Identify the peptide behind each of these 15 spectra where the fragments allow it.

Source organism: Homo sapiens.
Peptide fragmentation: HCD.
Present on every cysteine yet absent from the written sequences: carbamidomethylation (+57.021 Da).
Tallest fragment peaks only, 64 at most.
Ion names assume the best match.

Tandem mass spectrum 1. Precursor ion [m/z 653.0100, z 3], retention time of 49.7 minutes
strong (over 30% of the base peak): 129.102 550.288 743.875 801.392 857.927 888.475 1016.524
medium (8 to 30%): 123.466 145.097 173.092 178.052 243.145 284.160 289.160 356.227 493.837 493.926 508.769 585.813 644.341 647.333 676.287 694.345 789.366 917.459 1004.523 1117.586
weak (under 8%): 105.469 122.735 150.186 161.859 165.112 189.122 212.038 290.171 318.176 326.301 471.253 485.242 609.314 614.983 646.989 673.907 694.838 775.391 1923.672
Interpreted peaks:
* 243.145 = b3
* 289.160 = y2
* 356.227 = b4
* 471.253 = b5
* 508.769 = y8(2+)
* 614.983 = y16(3+)
* 646.989 = precursor-H2O(3+)
* 647.333 = precursor-NH3(3+)
* 676.287 = y5
* 694.345 = y12(2+)
* 743.875 = y13(2+)
* 789.366 = y6
* 801.392 = y14(2+)
* 857.927 = y15(2+)
* 917.459 = y7
* 1016.524 = y8
ID: GGKLDVGNAEVKLEEENR
Estimated probability: 0.90

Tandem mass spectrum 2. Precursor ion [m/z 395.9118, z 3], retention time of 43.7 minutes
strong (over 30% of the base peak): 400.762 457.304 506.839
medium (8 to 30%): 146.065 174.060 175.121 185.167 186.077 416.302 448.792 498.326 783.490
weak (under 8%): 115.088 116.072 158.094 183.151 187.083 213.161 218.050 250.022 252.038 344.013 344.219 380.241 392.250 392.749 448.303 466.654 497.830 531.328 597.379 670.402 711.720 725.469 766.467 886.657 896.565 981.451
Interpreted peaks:
* 146.065 = a1
* 158.094 = y1-NH3
* 174.060 = b1
* 175.121 = y1
* 185.167 = int VI-CO
* 213.161 = int VI
* 344.219 = y5(2+)
* 392.250 = y6-NH3(2+)
* 400.762 = y6(2+)
* 416.302 = y3
* 448.303 = y7-H2O(2+)
* 448.792 = y7-NH3(2+)
* 457.304 = y7(2+)
* 497.830 = y8-H2O(2+)
* 498.326 = y8-NH3(2+)
* 506.839 = y8(2+)
* 531.328 = y4
* 670.402 = y5-NH3
* 783.490 = y6-NH3
ID: [+42.0106]-MVILRDKIR
Estimated probability: 0.99

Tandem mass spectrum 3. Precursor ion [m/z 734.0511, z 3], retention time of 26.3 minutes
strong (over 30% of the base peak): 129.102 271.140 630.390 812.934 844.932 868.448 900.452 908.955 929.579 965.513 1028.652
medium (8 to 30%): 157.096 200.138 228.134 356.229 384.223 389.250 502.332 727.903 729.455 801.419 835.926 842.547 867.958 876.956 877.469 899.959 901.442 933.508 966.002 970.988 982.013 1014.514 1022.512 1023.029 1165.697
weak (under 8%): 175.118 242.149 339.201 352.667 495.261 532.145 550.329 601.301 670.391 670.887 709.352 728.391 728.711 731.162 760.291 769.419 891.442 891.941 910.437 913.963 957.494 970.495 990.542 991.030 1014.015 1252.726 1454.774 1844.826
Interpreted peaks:
* 129.102 = a2
* 157.096 = b2
* 175.118 = y1
* 200.138 = int NL-CO
* 228.134 = int NL
* 242.149 = int LQ
* 271.140 = b3
* 356.229 = y6-H2O(2+)
* 384.223 = b4
* 389.250 = y3
* 495.261 = b5-NH3
* 502.332 = y4
* 630.390 = y5
* 670.391 = y12(2+)
* 670.887 = y12(2+) isotope
* 727.903 = y13(2+)
* 729.455 = y6
* 769.419 = y14-CH4SO(2+)
* 801.419 = y14(2+)
* 812.934 = y15-CH4SO(2+)
* 835.926 = y15-H2O(2+)
* 842.547 = y7
* 844.932 = y15(2+)
* 899.959 = y16-H2O(2+)
* 900.452 = y16-NH3(2+)
* 908.955 = y16(2+)
* 929.579 = y8
* 933.508 = y17-CH4SO(2+)
* 965.513 = y17(2+)
* 1014.015 = y18-NH3(2+)
* 1014.514 = y18-NH3(2+) isotope
* 1022.512 = y18(2+)
* 1028.652 = y9
* 1165.697 = y10
* 1252.726 = y11
* 1454.774 = y13
ID: GVNLQSM[+15.9949]DSSHVSLVQLTLR
Estimated probability: 0.99

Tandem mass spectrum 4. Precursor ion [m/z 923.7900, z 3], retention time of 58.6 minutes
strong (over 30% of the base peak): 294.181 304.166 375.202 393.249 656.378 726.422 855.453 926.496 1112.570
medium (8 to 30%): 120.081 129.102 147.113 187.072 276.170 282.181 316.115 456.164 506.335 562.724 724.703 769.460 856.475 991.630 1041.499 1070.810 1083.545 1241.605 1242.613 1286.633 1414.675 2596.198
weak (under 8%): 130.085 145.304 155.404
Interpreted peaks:
* 120.081 = imm(F)
* 129.102 = y1-H2O
* 130.085 = y1-NH3
* 147.113 = y1
* 187.072 = int GE
* 276.170 = a3
* 282.181 = int PAI
* 294.181 = y2
* 304.166 = b3
* 316.115 = int GEE
* 375.202 = b4
* 393.249 = y3
* 506.335 = y4
* 656.378 = b7
* 726.422 = y6
* 769.460 = b8
* 855.453 = y7
* 926.496 = y8
* 1083.545 = b11-NH3
* 1112.570 = y10
* 1241.605 = y11
* 1242.613 = y11 isotope
* 1286.633 = b13
ID: FGVAPAILN[+0.9840]ESGEELEGEAEGYLVFK
Estimated probability: 0.98

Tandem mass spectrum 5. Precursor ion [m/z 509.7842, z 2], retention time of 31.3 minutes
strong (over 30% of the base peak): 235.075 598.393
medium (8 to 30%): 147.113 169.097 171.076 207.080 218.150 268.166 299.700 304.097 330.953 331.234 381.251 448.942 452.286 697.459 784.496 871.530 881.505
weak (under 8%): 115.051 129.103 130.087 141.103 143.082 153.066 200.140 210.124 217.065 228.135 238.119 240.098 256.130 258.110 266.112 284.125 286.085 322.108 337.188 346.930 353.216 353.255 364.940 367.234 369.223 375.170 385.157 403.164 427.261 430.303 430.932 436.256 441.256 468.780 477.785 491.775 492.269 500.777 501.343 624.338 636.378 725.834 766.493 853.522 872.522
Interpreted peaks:
* 129.103 = y1-H2O
* 130.087 = y1-NH3
* 141.103 = int PA-CO
* 147.113 = y1
* 169.097 = int PA
* 171.076 = b2-CH4SO
* 200.140 = y2-H2O
* 207.080 = a2
* 217.065 = b2-H2O
* 218.150 = y2
* 235.075 = b2
* 258.110 = b3-CH4SO
* 268.166 = int VPA
* 299.700 = y6(2+)
* 304.097 = b3-H2O
* 322.108 = b3
* 331.234 = y3
* 367.234 = int VPAV
* 381.251 = int PAVI
* 403.164 = b4-H2O
* 427.261 = y9-H2O(2+)
* 430.303 = y4
* 452.286 = int PAVIA
* 477.785 = precursor-CH4SO(2+)
* 500.777 = precursor-H2O(2+)
* 501.343 = y5
* 598.393 = y6
* 624.338 = b7-CH4SO
* 697.459 = y7
* 784.496 = y8
* 853.522 = y9-H2O
* 871.530 = y9
ID: M[+15.9949]SSVPAVIAK
Estimated probability: 0.99

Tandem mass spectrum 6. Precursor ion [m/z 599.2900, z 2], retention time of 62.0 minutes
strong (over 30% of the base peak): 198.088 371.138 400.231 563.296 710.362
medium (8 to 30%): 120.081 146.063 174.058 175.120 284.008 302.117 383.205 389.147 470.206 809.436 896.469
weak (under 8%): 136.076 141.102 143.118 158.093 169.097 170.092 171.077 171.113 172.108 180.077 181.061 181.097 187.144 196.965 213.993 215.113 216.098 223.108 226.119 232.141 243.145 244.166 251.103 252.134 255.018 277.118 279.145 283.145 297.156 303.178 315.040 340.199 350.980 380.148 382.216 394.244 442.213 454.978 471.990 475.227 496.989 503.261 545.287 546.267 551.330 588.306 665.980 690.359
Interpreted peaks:
* 120.081 = imm(F)
* 136.076 = imm(Y)
* 141.102 = int PA-CO
* 146.063 = a1
* 158.093 = y1-NH3
* 169.097 = int PA
* 174.058 = b1
* 175.120 = y1
* 198.088 = int QS-H2O
* 215.113 = y2-NH3
* 216.098 = int QS
* 226.119 = int PAG
* 232.141 = y2
* 302.117 = b2
* 303.178 = y3
* 371.138 = b3-H2O
* 383.205 = y4-NH3
* 389.147 = b3
* 400.231 = y4
* 470.206 = b4-H2O
* 546.267 = y5-NH3
* 563.296 = y5
* 710.362 = y6
* 809.436 = y7
* 896.469 = y8
ID: [+42.0106]-MQSVFYPAGR
Estimated probability: 0.99

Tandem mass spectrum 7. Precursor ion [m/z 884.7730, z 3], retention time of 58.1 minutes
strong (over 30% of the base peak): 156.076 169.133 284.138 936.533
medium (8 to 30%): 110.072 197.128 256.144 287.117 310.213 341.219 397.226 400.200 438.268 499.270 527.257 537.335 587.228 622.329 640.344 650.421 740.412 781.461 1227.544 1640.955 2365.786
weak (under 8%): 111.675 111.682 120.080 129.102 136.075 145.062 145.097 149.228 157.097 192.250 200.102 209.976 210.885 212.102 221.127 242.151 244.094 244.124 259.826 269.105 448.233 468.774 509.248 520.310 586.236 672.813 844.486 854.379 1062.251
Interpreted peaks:
* 110.072 = imm(H)
* 129.102 = a2
* 145.062 = int GS
* 156.076 = y1
* 157.097 = b2
* 169.133 = int VP-CO
* 197.128 = int VP
* 242.151 = int LQ
* 244.094 = int DQ
* 256.144 = int PW-CO
* 269.105 = y2-H2O
* 284.138 = int PW
* 287.117 = y2
* 310.213 = int PVL
* 341.219 = int VLQ
* 400.200 = y3
* 438.268 = int PVLQ
* 468.774 = y8(2+)
* 499.270 = y4
* 509.248 = b5-H2O
* 527.257 = b5
* 537.335 = int PVLQV
* 622.329 = b6-H2O
* 640.344 = b6
* 650.421 = int PVLQVI
* 740.412 = y6
* 936.533 = y8
ID: VGSPWIDQMTQTASDVPVLQVIMH
Estimated probability: 0.90

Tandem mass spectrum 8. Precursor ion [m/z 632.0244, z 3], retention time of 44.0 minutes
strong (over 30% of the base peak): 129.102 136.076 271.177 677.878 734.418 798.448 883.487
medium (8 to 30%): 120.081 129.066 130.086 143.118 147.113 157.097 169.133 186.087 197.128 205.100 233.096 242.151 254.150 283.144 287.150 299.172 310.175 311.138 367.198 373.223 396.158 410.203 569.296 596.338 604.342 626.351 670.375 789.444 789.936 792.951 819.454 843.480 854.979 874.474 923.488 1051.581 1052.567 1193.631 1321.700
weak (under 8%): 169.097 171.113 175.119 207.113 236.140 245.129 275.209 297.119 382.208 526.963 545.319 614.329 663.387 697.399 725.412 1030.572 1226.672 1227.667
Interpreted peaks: no ion series assigned
ID: unassigned

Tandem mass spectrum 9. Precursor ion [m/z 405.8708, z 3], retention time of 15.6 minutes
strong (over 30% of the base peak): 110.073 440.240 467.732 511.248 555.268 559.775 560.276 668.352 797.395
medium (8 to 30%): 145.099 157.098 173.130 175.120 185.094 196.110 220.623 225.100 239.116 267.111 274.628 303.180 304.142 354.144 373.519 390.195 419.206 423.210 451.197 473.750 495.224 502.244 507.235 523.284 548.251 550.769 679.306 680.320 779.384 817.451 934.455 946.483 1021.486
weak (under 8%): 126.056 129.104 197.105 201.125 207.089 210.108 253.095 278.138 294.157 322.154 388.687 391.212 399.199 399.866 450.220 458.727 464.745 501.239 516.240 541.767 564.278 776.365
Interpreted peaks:
* 110.073 = imm(H)
* 157.098 = int PS-CO
* 175.120 = y1
* 185.094 = int PS
* 197.105 = int SH-CO
* 207.089 = int SH-H2O
* 210.108 = b4(2+)
* 220.623 = y3(2+)
* 225.100 = int SH
* 239.116 = int HE-CO
* 253.095 = int DH
* 267.111 = int HE
* 274.628 = b5(2+)
* 278.138 = y4(2+)
* 303.180 = y2
* 304.142 = int PSH-H2O
* 322.154 = int PSH
* 354.144 = int SHE
* 373.519 = y9(3+)
* 388.687 = b7(2+)
* 390.195 = y6-H2O(2+)
* 391.212 = a4
* 399.199 = y6(2+)
* 399.866 = precursor-H2O(3+)
* 419.206 = b4
* 423.210 = y3-NH3
* 440.240 = y3
* 451.197 = int PSHE
* 458.727 = y7-H2O(2+)
* 467.732 = y7(2+)
* 495.224 = int HELD
* 502.244 = y8-H2O(2+)
* 511.248 = y8(2+)
* 548.251 = b5
* 550.769 = y9-H2O(2+)
* 555.268 = y4
* 559.775 = y9(2+)
* 560.276 = y9(2+) isotope
* 564.278 = int PSHEL
* 668.352 = y5
* 679.306 = int PSHELD
* 776.365 = b7
* 779.384 = y6-H2O
* 797.395 = y6
* 934.455 = y7
* 1021.486 = y8
ID: PPSHELDHQR
Estimated probability: 0.99

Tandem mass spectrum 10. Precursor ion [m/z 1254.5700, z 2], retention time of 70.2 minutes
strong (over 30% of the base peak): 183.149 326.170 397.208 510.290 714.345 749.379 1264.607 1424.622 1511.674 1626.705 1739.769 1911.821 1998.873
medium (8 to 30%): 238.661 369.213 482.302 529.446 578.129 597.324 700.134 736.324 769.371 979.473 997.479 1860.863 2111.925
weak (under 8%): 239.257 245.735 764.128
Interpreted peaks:
* 183.149 = a2
* 326.170 = b3
* 369.213 = a4
* 397.208 = b4
* 510.290 = b5
* 597.324 = b6
* 749.379 = y7
* 769.371 = b8
* 979.473 = y9
* 997.479 = b10
* 1264.607 = y12
* 1424.622 = y13
* 1511.674 = y14
* 1626.705 = y15
* 1739.769 = y16
* 1911.821 = y18
* 1998.873 = y19
* 2111.925 = y20
ID: PIDALSGDLDSCPSTTETSQNTAK
Estimated probability: 0.90

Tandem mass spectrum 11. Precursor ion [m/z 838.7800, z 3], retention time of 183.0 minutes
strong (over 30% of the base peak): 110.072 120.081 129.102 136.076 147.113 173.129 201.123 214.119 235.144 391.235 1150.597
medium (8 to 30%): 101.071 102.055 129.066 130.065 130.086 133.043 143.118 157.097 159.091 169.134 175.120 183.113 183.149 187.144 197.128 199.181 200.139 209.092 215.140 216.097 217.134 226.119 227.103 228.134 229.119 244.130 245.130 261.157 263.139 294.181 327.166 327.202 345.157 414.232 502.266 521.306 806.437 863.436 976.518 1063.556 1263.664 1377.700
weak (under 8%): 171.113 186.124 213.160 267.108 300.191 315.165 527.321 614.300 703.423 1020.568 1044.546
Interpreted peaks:
* 101.071 = imm(Q)
* 120.081 = imm(F)
* 129.102 = y1-H2O
* 130.086 = y1-NH3
* 133.043 = imm(C(cam))
* 147.113 = y1
* 294.181 = y2
* 300.191 = int TVV
* 315.165 = int NIS
* 327.202 = int VNI
* 345.157 = int LCA
* 391.235 = y3
* 414.232 = int TVVN
* 502.266 = y4-NH3
* 703.423 = y6
* 863.436 = y7
* 976.518 = y8
* 1063.556 = y9
* 1150.597 = y10
* 1263.664 = y11
* 1377.700 = y12
ID: PDSPGLNRTVVNISSLCALQPFK at M+1
Estimated probability: 0.90

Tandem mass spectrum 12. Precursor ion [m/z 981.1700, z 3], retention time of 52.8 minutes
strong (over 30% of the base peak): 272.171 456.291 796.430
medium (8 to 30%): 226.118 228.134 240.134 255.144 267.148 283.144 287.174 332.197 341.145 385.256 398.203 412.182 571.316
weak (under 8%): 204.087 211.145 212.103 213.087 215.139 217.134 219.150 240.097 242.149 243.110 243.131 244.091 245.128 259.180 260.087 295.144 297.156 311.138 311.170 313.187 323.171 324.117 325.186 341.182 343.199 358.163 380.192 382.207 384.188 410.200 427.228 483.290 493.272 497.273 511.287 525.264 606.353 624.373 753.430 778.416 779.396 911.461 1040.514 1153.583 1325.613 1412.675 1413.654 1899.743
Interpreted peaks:
* 211.145 = int IP
* 213.087 = int DP
* 217.134 = int FP-CO
* 226.118 = int PQ
* 240.134 = int PAA
* 242.149 = int LAG
* 244.091 = int QD
* 245.128 = int FP
* 255.144 = y2-NH3
* 260.087 = int SGD
* 267.148 = int FF-CO
* 272.171 = y2
* 295.144 = int FF
* 313.187 = int LAGA
* 332.197 = b3
* 341.145 = int DPQ
* 341.182 = y6-H2O(2+)
* 343.199 = int ATGI
* 358.163 = int DLE
* 385.256 = y3
* 398.203 = int PAATG
* 412.182 = int PQDA
* 456.291 = y4
* 511.287 = int PAATGI
* 525.264 = int PQDAI
* 571.316 = y5
* 778.416 = y7-H2O
* 779.396 = y7-NH3
* 796.430 = y7
* 911.461 = y8
* 1040.514 = y9
* 1153.583 = y10
* 1325.613 = y12
* 1412.675 = y13
ID: AIFFPAATGILAGAN[+0.9840]ISGDLEDPQDAIPR
Estimated probability: 0.75
Next best: AIFFPAATGILAGANISGDLEDPQDAIPR at M+1, probability 0.15
Either deamidation, or the instrument picked a heavier isotope.

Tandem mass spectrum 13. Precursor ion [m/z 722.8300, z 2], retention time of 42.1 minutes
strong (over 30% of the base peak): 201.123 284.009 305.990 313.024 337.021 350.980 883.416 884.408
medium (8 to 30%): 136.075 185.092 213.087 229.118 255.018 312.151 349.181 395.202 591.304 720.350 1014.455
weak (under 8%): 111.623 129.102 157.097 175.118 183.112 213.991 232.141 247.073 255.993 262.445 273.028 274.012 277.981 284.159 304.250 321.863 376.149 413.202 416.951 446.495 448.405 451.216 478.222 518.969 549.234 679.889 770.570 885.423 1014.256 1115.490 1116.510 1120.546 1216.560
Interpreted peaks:
* 136.075 = imm(Y)
* 175.118 = y1
* 201.123 = a2
* 229.118 = b2
* 312.151 = b3-H2O
* 349.181 = y3
* 413.202 = b4-H2O
* 478.222 = y4
* 591.304 = y5
* 720.350 = y6
* 883.416 = y7
* 1014.455 = y8
* 1115.490 = y9
* 1216.560 = y10
ID: N[+0.9840]LTTMYELESSR
Estimated probability: 0.99

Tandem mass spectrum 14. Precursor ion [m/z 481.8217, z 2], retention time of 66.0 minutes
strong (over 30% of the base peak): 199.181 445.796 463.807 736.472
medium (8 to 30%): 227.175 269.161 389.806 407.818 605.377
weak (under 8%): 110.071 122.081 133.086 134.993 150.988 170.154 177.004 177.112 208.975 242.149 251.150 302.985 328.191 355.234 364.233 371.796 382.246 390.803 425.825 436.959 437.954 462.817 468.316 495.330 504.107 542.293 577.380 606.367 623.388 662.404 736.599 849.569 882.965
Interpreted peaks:
* 110.071 = imm(H)
* 199.181 = a2
* 227.175 = b2
* 242.149 = int LQ
* 251.150 = y2-H2O
* 269.161 = y2
* 355.234 = int ILQ
* 364.233 = y3-H2O
* 382.246 = y3
* 468.316 = b4
* 495.330 = y4
* 606.367 = y5-NH3
* 623.388 = y5
* 736.472 = y6
ID: LILQLIHL
Estimated probability: 0.99

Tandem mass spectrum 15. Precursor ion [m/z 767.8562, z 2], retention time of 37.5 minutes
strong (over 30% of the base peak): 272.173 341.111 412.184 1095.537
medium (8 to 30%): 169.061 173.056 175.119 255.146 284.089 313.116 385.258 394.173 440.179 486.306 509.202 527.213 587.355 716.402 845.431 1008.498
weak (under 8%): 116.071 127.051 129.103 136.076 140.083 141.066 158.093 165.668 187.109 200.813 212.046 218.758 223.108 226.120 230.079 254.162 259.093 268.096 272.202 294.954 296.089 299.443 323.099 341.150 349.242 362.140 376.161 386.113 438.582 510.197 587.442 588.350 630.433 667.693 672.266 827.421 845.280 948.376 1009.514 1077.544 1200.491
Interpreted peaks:
* 136.076 = imm(Y)
* 141.066 = a2
* 158.093 = y1-NH3
* 169.061 = b2
* 173.056 = int GD
* 175.119 = y1
* 187.109 = int VS
* 230.079 = int GDG
* 254.162 = y2-H2O
* 255.146 = y2-NH3
* 259.093 = int EE
* 272.173 = y2
* 284.089 = b3
* 313.116 = a4
* 323.099 = b4-H2O
* 341.111 = b4
* 385.258 = y3
* 412.184 = a5
* 440.179 = b5
* 486.306 = y4
* 509.202 = b6-H2O
* 527.213 = b6
* 587.355 = y5
* 672.266 = b7-H2O
* 716.402 = y6
* 827.421 = y7-H2O
* 1008.498 = y8
* 1095.537 = y9
ID: [-17.0265]-QGDGVSYEETTIPR
Estimated probability: 0.99